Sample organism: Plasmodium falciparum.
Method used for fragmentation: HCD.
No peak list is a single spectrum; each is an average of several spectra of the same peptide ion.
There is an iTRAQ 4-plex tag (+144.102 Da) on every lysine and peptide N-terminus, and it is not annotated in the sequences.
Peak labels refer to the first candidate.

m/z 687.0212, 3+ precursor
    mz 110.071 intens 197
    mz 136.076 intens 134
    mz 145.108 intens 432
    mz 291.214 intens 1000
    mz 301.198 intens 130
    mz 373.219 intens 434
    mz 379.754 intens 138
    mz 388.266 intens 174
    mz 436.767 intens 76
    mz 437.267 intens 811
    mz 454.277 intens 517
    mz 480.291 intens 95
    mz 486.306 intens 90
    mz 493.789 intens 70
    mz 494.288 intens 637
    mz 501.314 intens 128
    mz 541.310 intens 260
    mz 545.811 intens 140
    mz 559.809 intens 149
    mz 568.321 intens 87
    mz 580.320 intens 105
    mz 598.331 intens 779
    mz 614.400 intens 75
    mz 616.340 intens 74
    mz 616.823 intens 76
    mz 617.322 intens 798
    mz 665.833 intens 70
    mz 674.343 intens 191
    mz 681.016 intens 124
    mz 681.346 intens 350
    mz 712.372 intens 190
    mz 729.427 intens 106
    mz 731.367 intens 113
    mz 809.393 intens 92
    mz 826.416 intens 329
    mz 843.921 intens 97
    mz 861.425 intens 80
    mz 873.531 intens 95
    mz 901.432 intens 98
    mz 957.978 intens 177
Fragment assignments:
* 291.214 = y(1)
* 437.267 = b(5) 2+
* 617.322 = b(8) 2+
* 598.331 = y(4)
* 494.288 = b(6) 2+
* 454.277 = y(2)
* 373.219 = b(2)
* 145.108 = cleaved tag
* 681.346 = prec-NH3 3+
* 826.416 = y(6)
* 541.310 = y(3)
* 674.343 = b(9) 2+
* 712.372 = y(5)
* 559.809 = b(7) 2+
* 379.754 = b(4) 2+
* 136.076 = imm. Y
* 501.314 = DLK internal
* 681.016 = prec-H2O 3+
* 731.367 = b(10) 2+
* 580.320 = y(4)-H2O
* 901.432 = y(13) 2+
* 843.921 = y(12) 2+
* 873.531 = b(5)
* 809.393 = y(6)-NH3
* 486.306 = b(3)
* 616.340 = DLKD internal
* 665.833 = b(9)-NH3 2+
Best hit: LDLKDNMDNNGSYK, 99%
Formula: C79[13C]9H143N22[15N]3O29S